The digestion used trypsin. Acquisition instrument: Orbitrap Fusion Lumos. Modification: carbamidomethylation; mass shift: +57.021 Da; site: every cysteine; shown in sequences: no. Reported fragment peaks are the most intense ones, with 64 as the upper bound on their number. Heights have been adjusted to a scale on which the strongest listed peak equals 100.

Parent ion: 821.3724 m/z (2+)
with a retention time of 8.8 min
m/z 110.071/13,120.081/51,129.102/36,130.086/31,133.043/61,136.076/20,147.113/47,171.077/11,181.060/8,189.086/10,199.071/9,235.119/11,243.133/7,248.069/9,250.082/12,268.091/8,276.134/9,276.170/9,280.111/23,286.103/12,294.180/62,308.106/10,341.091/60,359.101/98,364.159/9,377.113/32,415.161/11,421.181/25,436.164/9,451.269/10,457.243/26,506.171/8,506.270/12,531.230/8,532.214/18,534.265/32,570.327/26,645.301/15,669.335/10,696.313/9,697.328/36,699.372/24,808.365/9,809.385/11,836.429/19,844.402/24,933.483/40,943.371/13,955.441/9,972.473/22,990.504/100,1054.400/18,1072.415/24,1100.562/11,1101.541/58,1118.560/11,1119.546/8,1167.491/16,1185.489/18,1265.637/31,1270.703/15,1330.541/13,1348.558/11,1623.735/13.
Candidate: ESCFQGPHELYFK
Reliability: almost certain, 99%
Close rivals: none
Mods: only the fixed ones; Chemical formula: C75H104N18O22S; Theoretical neutral mass: 1640.7293 Da; Intensity explained: 73%; Bond coverage: 10 of 12; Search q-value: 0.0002; Neutral mass: 1640.730 Da; Residues whose order the peaks leave open: E1-C3
Peak labels: y1 at 147.113; y2 at 294.180; y3 at 457.243; y4 at 570.327; y5 at 699.372; y6 at 836.429; y7 at 933.483; y8 at 990.504; y9 at 1118.560; y10 at 1265.637; b3 at 377.113; b8 at 943.371; b9 at 1072.415; b10 at 1185.489; b11 at 1348.558; y1-H2O at 129.102; y1-NH3 at 130.086; y2-H2O at 276.170; y9-H2O at 1100.562; y9-NH3 at 1101.541; b2-H2O at 199.071; b3-H2O at 359.101; b4-H2O at 506.171; b9-H2O at 1054.400; b10-H2O at 1167.491; b11-H2O at 1330.541; a2 at 189.086; int(PH) at 235.119; int(EL) at 243.133; int(SC) at 248.069; int(FQ) at 276.134; int(CF-CO) at 280.111; int(CF) at 308.106; int(PHE) at 364.159; int(GPHE) at 421.181; int(CFQ) at 436.164; imm(H) at 110.071; imm(F) at 120.081; imm(C(cam)) at 133.043; imm(Y) at 136.076